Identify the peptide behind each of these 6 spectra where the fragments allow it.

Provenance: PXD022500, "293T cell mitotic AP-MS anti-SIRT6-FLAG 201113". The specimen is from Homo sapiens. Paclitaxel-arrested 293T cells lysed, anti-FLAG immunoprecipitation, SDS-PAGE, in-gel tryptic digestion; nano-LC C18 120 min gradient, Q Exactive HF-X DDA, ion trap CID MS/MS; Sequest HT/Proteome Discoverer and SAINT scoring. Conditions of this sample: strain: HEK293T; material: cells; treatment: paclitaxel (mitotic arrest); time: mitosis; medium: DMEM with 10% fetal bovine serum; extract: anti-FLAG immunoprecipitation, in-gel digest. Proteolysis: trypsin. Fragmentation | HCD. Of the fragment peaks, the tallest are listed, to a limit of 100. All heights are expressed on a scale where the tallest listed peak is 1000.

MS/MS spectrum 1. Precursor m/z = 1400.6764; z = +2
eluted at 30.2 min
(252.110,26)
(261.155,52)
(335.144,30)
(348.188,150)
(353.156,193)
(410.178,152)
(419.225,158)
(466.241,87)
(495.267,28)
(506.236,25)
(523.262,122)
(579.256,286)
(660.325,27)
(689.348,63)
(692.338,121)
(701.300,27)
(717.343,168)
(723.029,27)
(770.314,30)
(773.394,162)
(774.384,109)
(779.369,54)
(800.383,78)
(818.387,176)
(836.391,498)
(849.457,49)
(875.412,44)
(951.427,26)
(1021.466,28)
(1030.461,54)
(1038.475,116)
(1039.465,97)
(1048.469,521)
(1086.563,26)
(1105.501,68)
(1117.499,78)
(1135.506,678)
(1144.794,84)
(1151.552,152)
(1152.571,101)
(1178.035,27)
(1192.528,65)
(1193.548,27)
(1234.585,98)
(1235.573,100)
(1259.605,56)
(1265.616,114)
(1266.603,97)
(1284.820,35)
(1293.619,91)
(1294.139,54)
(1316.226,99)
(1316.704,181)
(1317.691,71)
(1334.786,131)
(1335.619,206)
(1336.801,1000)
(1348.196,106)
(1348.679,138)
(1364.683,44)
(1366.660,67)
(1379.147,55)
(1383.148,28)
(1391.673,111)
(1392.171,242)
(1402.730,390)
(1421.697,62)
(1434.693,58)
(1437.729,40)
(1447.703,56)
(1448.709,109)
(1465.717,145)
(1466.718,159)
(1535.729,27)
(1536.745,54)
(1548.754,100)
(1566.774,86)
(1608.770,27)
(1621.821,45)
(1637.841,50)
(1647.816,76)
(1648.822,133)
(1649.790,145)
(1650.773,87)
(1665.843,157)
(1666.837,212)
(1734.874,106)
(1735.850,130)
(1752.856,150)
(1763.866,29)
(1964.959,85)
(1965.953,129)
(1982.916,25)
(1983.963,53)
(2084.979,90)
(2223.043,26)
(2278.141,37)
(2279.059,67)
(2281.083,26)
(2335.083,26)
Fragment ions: int NH (252.110) | y3 (261.155) | b3-H2O (335.144) | y4 (348.188) | b3 (353.156) | int GH(cam)TG (410.178) | y5 (419.225) | b4 (466.241) | a5 (495.267) | b5-NH3 (506.236) | b5 (523.262) | y6 (579.256) | a6 (689.348) | y7 (692.338) | b6 (717.343) | y8 (779.369) | b7-H2O (800.383) | b7 (818.387) | y9 (836.391) | b8 (875.412) | y10 (951.427) | b9-NH3 (1021.466) | y11-H2O (1030.461) | b9 (1038.475) | y11 (1048.469) | y12-H2O (1117.499) | y12 (1135.506) | b10 (1151.552) | y13 (1234.585) | b11 (1265.616) | y14 (1335.619) | b12 (1366.660) | parent-H2O++ (1391.673) | parent-NH3++ (1392.171) | y15 (1434.693) | a13 (1437.729) | b13-H2O (1447.703) | b13-NH3 (1448.709) | b13 (1465.717) | b13 13C (1466.718) | y16 (1535.729) | b14-H2O (1548.754) | b14 (1566.774) | a15 (1637.841) | b15-H2O (1647.816) | b15-NH3 (1648.822) | y17 (1649.790) | b15 (1665.843) | b15 13C (1666.837) | b16-H2O (1734.874) | b16-NH3 (1735.850) | b16 (1752.856) | b18 (1964.959) | y20-NH3 (1965.953) | y20 (1982.916) | y23 (2335.083)
Peptide candidates:
1) TNHIGH(cam)TGYLNTVTVSPDGSLC(cam)ASGGK (confidence 0.70)
2) other (confidence 0.30)

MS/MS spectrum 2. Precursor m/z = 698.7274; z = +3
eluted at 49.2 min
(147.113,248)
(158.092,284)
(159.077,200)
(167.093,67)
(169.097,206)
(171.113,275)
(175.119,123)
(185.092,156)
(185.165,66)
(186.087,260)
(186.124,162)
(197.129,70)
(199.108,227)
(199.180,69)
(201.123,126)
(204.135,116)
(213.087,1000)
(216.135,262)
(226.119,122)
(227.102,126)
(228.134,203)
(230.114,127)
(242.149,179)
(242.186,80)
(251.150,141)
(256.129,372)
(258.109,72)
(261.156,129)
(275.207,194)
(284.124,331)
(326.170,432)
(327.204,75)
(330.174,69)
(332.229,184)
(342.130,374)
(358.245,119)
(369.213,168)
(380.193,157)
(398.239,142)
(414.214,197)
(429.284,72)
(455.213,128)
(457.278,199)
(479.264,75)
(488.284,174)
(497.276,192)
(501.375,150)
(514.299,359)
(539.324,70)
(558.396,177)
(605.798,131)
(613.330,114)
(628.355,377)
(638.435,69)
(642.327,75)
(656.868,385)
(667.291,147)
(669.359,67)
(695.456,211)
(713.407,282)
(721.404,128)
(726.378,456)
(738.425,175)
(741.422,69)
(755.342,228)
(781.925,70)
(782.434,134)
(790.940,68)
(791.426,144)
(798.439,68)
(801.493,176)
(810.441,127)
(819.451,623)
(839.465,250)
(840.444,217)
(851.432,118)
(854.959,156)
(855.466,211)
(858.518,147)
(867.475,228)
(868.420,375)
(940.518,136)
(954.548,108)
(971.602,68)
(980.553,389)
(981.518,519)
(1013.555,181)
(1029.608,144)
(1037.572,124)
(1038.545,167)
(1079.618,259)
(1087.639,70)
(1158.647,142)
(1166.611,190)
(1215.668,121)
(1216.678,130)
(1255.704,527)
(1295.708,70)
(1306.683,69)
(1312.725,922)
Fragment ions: y1 (147.113) | b2-NH3 (199.108) | b2 (216.135) | int GLA (242.149) | b3-NH3 (256.129) | y2 (275.207) | int APD (284.124) | b7-H2O++ (326.170) | int PED (342.130) | b4-NH3 (369.213) | a5 (429.284) | int DLPE (455.213) | b5 (457.278) | y4 (501.375) | y10++ (656.868) | int PDLPED (667.291) | b7 (669.359) | y5 (695.456) | y11++ (713.407) | b8 (782.434) | y13-H2O++ (810.441) | y13++ (819.451) | y14++ (854.959) | y14++ 13C (855.466) | y6 (858.518) | y7 (971.602) | y9 (1215.668) | y9 13C (1216.678) | y10-NH3 (1295.708) | y10 (1312.725)
Peptide candidates:
1) SKGLAPDLPEDLYH(cam)LIKK (confidence 0.20)
2) SKGLAPDLPEDLYHLIK(cam)K (confidence 0.20)
3) SKGLAPDLPEDLYHLIKK(cam) (confidence 0.20)
4) other (confidence 0.40)
The doubt is over which residue is modified.

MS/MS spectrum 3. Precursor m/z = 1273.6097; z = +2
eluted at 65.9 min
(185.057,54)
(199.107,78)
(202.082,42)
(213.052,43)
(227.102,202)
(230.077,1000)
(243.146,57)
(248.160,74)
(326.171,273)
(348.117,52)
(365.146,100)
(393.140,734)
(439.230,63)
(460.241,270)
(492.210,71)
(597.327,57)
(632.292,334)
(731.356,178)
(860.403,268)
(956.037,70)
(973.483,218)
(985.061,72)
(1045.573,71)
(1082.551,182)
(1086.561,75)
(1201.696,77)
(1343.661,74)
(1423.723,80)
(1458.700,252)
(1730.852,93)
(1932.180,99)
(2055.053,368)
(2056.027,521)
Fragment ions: int PE-CO (199.107) | a2 (202.082) | b2-NH3 (213.052) | int PE (227.102) | b2 (230.077) | y2 (248.160) | int VPE (326.171) | a3 (365.146) | b3 (393.140) | y4 (460.241) | b4 (492.210) | int PEVSAL (597.327) | y5 (632.292) | y6 (731.356) | y7 (860.403) | y8 (973.483) | y9 (1086.561) | y11 (1343.661) | y12 (1458.700)
Peptide candidates:
1) DNYVPEVSALDQEIIEVD(cam)PDTK (confidence 0.75)
2) other (confidence 0.25)

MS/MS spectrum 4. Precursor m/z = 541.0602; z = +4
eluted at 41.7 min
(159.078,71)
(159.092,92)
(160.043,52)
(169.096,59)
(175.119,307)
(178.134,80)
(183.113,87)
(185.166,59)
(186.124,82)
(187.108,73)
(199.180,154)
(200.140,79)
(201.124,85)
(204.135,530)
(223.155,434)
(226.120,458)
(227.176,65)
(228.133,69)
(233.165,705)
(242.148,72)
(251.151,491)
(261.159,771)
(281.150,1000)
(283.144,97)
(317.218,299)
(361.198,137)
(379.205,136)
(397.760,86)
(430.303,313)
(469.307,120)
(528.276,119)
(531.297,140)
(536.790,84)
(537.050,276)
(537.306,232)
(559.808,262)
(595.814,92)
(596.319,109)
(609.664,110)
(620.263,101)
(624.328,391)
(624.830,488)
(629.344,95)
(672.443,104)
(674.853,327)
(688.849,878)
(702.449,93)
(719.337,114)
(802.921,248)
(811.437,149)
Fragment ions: y2-H2O (186.124) | y2-NH3 (187.108) | y2 (204.135) | a2 (223.155) | b2 (251.151) | y3 (317.218) | b3-H2O (361.198) | b3 (379.205) | y4 (430.303) | b9++ (559.808) | b10++ (624.328) | b10++ 13C (624.830) | y6 (672.443) | b11++ (688.849)
Peptide candidates:
1) HLQLAIRND(cam)EELNKLLGK (confidence 0.35)
2) HLQLAIRNDE(cam)ELNKLLGK (confidence 0.30)
3) HLQLAIRNDEE(cam)LNKLLGK (confidence 0.05)
4) other (confidence 0.30)
The doubt is over which residue is modified.

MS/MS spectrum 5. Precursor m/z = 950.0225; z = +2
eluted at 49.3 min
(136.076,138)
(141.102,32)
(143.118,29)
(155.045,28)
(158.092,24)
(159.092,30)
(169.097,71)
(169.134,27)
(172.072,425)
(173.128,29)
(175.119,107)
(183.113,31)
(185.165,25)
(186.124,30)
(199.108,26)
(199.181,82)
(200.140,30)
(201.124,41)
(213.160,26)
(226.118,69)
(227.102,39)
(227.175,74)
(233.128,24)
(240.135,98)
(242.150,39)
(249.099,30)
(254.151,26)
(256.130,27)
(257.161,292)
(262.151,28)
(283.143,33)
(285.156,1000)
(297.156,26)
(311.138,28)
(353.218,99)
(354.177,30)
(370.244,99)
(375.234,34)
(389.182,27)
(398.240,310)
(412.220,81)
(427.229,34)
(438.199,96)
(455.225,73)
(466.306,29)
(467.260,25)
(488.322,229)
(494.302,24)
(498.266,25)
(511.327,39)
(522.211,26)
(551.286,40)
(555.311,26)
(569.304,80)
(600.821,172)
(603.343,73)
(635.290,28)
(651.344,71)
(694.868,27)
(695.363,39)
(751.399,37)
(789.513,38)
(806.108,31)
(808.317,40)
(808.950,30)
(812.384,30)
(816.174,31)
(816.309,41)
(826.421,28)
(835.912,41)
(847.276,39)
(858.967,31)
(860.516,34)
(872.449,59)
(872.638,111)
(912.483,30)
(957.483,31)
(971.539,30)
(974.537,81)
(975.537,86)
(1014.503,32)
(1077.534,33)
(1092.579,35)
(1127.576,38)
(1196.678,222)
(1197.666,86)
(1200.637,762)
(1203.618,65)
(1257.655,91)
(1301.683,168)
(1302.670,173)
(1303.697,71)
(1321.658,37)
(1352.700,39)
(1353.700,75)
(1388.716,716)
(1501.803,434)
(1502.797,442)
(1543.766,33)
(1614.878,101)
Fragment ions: b2-NH3 (155.045) | y1-NH3 (158.092) | imm. W (159.092) | b2 (172.072) | int IS-CO (173.128) | y1 (175.119) | int IS-H2O (183.113) | int TP (199.108) | int II-CO (199.181) | int IS (201.124) | int PE (227.102) | int II (227.175) | a3 (257.161) | y2 (262.151) | b3 (285.156) | a4 (370.244) | y3 (375.234) | b4 (398.240) | int PEK(cam) (412.220) | y4 (488.322) | b5-NH3 (494.302) | b5 (511.327) | y9++ (600.821) | y5 (603.343) | y10++ (651.344) | y11++ (694.868) | y11++ 13C (695.363) | y12++ (751.399) | y7 (974.537) | y7 13C (975.537) | y9 (1200.637) | y10 (1301.683) | y11 (1388.716) | y12 (1501.803) | y12 13C (1502.797) | y13 (1614.878)
Peptide candidates:
1) GNIIISTPEK(cam)WDILSR (confidence 0.70)
2) other (confidence 0.30)

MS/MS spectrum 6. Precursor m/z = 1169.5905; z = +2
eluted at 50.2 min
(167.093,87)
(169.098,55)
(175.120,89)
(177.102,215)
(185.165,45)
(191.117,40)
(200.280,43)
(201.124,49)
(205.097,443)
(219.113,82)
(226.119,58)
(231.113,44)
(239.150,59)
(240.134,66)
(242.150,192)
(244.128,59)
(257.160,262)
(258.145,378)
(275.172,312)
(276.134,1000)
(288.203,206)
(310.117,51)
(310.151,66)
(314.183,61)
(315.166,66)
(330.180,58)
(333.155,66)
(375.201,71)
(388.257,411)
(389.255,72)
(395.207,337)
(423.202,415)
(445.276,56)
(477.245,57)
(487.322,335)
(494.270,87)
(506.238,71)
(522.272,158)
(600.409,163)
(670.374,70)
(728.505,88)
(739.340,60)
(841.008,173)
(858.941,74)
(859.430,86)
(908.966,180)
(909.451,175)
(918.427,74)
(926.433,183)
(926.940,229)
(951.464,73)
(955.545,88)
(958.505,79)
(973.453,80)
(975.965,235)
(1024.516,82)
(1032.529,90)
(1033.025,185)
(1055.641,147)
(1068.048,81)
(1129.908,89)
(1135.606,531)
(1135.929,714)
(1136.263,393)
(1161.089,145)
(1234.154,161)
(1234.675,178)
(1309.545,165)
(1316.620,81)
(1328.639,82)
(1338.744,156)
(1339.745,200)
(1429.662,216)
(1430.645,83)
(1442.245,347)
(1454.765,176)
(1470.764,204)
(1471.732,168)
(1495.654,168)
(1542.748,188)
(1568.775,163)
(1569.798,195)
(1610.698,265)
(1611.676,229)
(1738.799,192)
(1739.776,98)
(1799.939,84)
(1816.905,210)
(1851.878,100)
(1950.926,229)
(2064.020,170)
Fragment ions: a2 (177.102) | int FA-CO (191.117) | int VT (201.124) | b2 (205.097) | int FA (219.113) | int IQ (242.150) | int DK (244.128) | y2-H2O (257.160) | y2-NH3 (258.145) | y2 (275.172) | b3 (276.134) | int DH(cam) (310.117) | y3 (388.257) | a4 (395.207) | b4 (423.202) | y4 (487.322) | b5 (522.272) | y5 (600.409) | y6 (728.505) | y15++ (908.966) | b16++ (926.433) | b16++ 13C (926.940) | y16++ (958.505) | b17++ (975.965) | parent-NH3++ (1161.089) | b11 (1309.545) | y11 (1338.744) | y11 13C (1339.745) | b13 (1495.654) | y13 (1568.775) | b14 (1610.698) | b15 (1738.799) | y15 (1816.905) | b16 (1851.878) | b17 (1950.926) | b18 (2064.020)
Peptide candidates:
1) GFAFVTFDDH(cam)DSVDKIVIQK (confidence 0.50)
2) GFAFVTFDDHD(cam)SVDKIVIQK (confidence 0.20)
3) other (confidence 0.30)
The doubt is over which residue is modified.